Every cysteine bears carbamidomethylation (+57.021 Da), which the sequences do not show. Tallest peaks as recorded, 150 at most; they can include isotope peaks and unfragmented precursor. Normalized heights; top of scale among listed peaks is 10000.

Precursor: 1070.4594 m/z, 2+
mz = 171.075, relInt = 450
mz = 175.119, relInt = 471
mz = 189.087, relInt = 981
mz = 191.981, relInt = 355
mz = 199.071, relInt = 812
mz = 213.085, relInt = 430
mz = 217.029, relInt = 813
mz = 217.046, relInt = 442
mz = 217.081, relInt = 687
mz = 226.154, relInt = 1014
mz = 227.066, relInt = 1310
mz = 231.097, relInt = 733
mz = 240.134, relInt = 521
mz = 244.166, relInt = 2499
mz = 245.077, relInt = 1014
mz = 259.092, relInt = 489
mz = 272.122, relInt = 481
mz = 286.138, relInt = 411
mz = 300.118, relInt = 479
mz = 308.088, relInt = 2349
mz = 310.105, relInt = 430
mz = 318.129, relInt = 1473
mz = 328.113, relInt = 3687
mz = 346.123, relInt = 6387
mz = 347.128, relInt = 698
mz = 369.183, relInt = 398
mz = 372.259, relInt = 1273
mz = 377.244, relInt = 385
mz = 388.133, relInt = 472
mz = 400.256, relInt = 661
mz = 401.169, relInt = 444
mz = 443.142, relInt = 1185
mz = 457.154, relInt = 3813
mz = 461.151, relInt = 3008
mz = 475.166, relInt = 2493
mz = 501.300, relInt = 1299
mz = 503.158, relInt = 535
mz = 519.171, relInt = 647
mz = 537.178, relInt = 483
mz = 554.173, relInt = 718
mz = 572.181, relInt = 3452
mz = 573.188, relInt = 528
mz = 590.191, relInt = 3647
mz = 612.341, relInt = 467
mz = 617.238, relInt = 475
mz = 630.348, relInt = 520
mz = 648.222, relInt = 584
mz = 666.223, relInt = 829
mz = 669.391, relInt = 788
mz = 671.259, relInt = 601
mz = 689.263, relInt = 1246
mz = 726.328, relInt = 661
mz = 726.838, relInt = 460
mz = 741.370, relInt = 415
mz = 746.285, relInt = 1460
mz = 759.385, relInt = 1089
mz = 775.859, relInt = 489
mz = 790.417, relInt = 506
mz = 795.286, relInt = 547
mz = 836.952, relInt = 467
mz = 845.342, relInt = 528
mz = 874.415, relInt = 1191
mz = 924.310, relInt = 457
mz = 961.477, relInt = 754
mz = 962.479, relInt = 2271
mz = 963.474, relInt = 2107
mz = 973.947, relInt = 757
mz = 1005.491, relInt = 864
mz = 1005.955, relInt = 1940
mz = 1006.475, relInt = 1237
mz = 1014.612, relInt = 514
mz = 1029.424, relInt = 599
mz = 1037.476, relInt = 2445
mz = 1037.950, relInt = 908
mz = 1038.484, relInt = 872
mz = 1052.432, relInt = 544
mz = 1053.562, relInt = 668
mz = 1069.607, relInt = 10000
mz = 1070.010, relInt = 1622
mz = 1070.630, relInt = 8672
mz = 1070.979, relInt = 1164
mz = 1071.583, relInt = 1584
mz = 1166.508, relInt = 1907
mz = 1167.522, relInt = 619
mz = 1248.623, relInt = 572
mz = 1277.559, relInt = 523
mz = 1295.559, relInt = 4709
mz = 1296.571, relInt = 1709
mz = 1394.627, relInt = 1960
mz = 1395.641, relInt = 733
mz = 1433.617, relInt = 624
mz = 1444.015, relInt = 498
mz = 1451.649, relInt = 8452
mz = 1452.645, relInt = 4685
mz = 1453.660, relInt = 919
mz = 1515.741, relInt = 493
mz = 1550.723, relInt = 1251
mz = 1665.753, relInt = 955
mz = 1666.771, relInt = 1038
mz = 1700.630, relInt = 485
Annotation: 244.166 is y2, 372.259 is y3, 501.300 is y4, 630.348 is y5, 759.385 is y6, 874.415 is y7, 1037.476 is y8, 1166.508 is y9, 1295.559 is y10, 1394.627 is y11, 1451.649 is y12, 726.328 is y12^2, 1550.723 is y13, 775.859 is y13^2, 1665.753 is y14, 245.077 is b2, 346.123 is b3, 475.166 is b4, 590.191 is b5, 689.263 is b6, 746.285 is b7, 845.342 is b8, 226.154 is y2-H2O, 612.341 is y5-H2O, 741.370 is y6-H2O, 1277.559 is y10-H2O, 1433.617 is y12-H2O, 227.066 is b2-H2O, 328.113 is b3-H2O, 457.154 is b4-H2O, 572.181 is b5-H2O, 671.259 is b6-H2O, 217.081 is a2, 318.129 is a3, 213.085 is internal TE-H2O, 231.097 is internal TE, 259.092 is internal EE, 272.122 is internal DVG, 286.138 is internal GVE, 388.133 is internal EEE, 401.169 is internal EDVG, 461.151 is internal DTED, 503.158 is internal DEEE, 537.178 is internal EEYD, 347.128 is b3+i, 573.188 is b5-H2O+i, 1038.484 is y8+i, 1296.571 is y10+i, 1395.641 is y11+i, 1452.645 is y12+i, 1453.660 is y12+2i
Call: [Acetyl]-SDTEDVGVEEYDEEEKPK
Estimated confidence: 99%
Close rivals: none close
Intensity explained: 59% | Protein match: Troponin T type 3b (Skeletal, fast) isoform 5 (tnnt3b, A0AB13AA21) | Taxon: Danio rerio | Neutral mass: 2138.904 Da

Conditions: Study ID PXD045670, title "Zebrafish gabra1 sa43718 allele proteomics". This sample is of Danio rerio origin. Sample conditions: material: whole brain homogenate. The proteins were cleaved with trypsin. Run on Q Exactive.